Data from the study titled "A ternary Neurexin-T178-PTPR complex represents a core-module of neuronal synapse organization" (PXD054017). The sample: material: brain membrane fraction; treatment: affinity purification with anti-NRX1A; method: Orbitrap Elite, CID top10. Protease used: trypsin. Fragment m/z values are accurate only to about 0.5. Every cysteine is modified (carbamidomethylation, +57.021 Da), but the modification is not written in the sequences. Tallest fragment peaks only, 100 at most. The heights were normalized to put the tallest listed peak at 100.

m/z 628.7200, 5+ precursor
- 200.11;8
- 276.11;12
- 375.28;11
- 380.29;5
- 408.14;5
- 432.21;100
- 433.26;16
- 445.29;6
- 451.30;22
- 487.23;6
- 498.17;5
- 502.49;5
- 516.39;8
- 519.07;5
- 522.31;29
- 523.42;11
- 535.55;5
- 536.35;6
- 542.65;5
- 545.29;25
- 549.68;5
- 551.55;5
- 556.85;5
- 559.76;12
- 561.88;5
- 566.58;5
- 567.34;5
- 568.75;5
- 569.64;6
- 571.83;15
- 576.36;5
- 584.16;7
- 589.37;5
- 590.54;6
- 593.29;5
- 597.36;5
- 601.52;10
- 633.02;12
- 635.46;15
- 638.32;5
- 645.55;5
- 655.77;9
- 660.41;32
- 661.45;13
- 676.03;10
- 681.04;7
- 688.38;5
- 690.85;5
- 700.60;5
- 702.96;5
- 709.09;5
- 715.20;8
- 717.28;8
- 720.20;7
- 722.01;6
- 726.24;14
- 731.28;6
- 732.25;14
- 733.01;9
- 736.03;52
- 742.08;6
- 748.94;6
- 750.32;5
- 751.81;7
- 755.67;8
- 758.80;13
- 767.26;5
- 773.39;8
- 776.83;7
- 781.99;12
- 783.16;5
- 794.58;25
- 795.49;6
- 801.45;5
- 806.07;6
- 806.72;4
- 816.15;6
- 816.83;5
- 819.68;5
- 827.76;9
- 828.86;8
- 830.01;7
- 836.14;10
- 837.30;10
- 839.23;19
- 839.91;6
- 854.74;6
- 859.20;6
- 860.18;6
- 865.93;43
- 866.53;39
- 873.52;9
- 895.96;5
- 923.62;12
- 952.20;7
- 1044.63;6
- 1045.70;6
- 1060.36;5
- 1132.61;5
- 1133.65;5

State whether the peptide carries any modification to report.
None to report.

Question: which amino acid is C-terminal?
Residue: arginine (R).

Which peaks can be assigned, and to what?
y2 at 276.11; y3 at 375.28; y4 at 432.21; y5 at 545.29; y6 at 660.41; y15++ at 839.23; y15+++ at 559.76; b2 at 200.11; b12++ at 676.03; b13++ at 732.25; b17++ at 923.62; b21+++ at 794.58; b23+++ at 865.93; y4 isotope at 433.26; y6 isotope at 661.45

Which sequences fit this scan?
  AQFLDHEIDGSHLPALTKEDYVDLGVTR (confident)

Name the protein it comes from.
SH3 and multiple ankyrin repeat domains protein 1 (Shank1, D3YZU1, Mus musculus), residues 2123 to 2150 (not unique: other genes encoding it, 1).

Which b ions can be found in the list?
b2, b12, b13, b17, b21 and b23.